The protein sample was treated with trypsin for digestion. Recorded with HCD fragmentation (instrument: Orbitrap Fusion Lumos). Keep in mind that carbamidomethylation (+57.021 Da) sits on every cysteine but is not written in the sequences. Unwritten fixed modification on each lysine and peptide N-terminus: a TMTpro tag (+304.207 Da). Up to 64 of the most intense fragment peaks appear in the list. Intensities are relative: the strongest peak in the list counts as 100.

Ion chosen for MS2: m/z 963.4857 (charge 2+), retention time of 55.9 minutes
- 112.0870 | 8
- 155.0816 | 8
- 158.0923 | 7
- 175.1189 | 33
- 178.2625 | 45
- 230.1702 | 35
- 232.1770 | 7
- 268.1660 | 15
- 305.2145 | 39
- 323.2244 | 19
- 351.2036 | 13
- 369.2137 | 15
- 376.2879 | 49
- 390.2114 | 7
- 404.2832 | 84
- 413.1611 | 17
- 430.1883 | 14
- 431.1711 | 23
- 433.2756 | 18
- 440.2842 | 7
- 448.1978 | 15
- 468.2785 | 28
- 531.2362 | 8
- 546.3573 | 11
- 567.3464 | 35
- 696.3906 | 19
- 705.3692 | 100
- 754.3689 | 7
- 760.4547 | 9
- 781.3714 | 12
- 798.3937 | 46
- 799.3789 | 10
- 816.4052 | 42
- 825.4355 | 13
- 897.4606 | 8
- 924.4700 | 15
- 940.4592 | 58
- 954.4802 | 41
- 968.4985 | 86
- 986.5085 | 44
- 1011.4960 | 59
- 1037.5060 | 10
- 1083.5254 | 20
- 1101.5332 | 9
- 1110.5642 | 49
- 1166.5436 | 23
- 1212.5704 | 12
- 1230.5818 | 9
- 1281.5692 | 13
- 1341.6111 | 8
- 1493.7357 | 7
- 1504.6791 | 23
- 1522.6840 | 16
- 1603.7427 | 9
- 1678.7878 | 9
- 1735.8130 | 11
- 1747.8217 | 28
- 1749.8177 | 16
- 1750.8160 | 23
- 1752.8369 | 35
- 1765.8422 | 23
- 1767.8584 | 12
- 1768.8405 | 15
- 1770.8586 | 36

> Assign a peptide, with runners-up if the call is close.
VYEEDAVPGLTP(+15.99)CR
Certainty: very likely

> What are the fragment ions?
112.0870: imm R-NH3
155.0816: PG internal
158.0923: y1-NH3
175.1189: y1
268.1660: AVP internal
305.2145: whole tag
369.2137: PGLT internal
376.2879: a1
404.2832: b1
430.1883: y3-H2O
431.1711: y3-NH3
448.1978: y3
531.2362: y4-H2O
567.3464: b2
696.3906: b3
798.3937: y7-H2O
799.3789: y7-NH3
816.4052: y7
825.4355: b4
897.4606: y8-H2O
940.4592: b5
954.4802: parent-H2O²⁺
968.4985: y9-H2O
986.5085: y9
1011.4960: b6
1083.5254: y10-H2O
1101.5332: y10
1110.5642: b7
1212.5704: y11-H2O
1230.5818: y11
1341.6111: y12-H2O
1504.6791: y13-H2O
1522.6840: y13

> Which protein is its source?
Cytochrome b-c1 complex subunit 1, mitochondrial (Uqcrc1, Q9CZ13), residues 256 to 269.